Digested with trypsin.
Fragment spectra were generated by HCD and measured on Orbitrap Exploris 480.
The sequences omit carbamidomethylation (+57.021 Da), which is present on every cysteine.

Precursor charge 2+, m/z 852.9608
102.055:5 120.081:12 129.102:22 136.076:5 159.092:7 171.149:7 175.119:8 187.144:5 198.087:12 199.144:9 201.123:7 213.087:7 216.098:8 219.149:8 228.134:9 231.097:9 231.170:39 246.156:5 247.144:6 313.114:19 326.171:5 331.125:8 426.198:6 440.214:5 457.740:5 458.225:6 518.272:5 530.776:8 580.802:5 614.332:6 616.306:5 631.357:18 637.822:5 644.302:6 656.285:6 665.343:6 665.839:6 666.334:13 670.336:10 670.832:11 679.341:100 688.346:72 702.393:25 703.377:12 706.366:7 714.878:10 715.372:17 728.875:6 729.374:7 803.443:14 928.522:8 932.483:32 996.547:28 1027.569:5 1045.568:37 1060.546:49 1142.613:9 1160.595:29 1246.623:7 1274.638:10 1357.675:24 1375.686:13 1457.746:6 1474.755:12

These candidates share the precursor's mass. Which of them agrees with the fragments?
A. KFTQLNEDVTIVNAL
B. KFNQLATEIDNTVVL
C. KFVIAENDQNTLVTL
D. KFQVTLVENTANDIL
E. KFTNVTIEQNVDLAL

Which one? B, KFNQLATEIDNTVVL.

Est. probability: 99%
Annotated peaks: y2+ = 231.170, b4+ = 518.272, b5+ = 631.357, b6+ = 702.393, b7+ = 803.443, b8+ = 932.483, b9+ = 1045.568, b10+ = 1160.595, b10++ = 580.802, b11+ = 1274.638, b11++ = 637.822, b12+ = 1375.686, b12++ = 688.346, b13+ = 1474.755, b5-NH3+ = 614.332, b8-H2O++ = 457.740, b12-H2O+ = 1357.675, b12-H2O++ = 679.341, b13-H2O++ = 728.875, b13-NH3++ = 729.374, int(VV-CO) = 171.149, int(NT-H2O) = 198.087, int(VV) = 199.144, int(TV) = 201.123, int(TE-H2O) = 213.087, int(NT) = 216.098, int(TE) = 231.097, int(DNT-H2O) = 313.114, int(DNT) = 331.125, imm. E = 102.055, imm. F = 120.081